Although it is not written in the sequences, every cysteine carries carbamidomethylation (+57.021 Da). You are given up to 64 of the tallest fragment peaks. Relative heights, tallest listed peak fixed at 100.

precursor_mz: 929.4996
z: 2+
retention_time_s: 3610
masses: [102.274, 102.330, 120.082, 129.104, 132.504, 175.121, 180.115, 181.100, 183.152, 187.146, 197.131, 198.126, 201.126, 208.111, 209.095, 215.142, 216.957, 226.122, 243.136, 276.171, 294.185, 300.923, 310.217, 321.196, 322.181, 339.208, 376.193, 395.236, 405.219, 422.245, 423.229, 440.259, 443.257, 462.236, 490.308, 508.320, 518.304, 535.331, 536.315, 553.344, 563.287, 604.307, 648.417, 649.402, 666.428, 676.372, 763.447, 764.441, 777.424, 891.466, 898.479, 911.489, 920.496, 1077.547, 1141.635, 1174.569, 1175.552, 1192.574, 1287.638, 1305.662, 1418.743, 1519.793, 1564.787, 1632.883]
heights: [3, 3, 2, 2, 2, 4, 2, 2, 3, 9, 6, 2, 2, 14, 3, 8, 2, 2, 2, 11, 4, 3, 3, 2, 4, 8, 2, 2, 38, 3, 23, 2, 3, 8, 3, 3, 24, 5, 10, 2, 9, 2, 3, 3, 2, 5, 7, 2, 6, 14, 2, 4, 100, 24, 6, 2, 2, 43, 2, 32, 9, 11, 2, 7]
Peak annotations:
  175.121 y1
  187.146 internal-IT-28
  197.131 internal-IT-18
  198.126 a2
  208.111 b2-18
  209.095 b2-17
  215.142 internal-IT
  226.122 b2
  276.171 y2
  321.196 b3-18
  322.181 b3-17
  339.208 b3
  405.219 y3
  422.245 b4-18
  423.229 b4-17
  440.259 b4
  443.257 internal-TLID
  462.236 y4
  535.331 b5-18
  536.315 b5-17
  553.344 b5
  563.287 y5
  648.417 b6-18
  649.402 b6-17
  666.428 b6
  676.372 y6
  763.447 b7-18
  777.424 y7
  891.466 y8
  920.496 parent-18^2
  1077.547 y9
  1174.569 y10-18
  1175.552 y10-17
  1192.574 y10
  1305.662 y11
  1418.743 y12
  1519.793 y13
  1632.883 y14
Interpretation: QPITLIDWNTLTGETR
Estimated probability: 99%
Mods: none; Theoretical neutral mass: 1856.9632 Da; Precursor mass error: +11.5 ppm; Bonds covered: 14 of 15; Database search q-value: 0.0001; Source protein: HTH araC/xylS-type domain-containing protein (CKN69_03295, A0A7Z8D2A5); Taxon: Carnobacterium divergens

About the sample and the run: Sample details: material: bacterial cells; medium: meat simulation medium; time: exponential growth phase. Proteolytic enzyme: trypsin. Tandem mass spectra were obtained on Q Exactive HF-X by means of HCD fragmentation.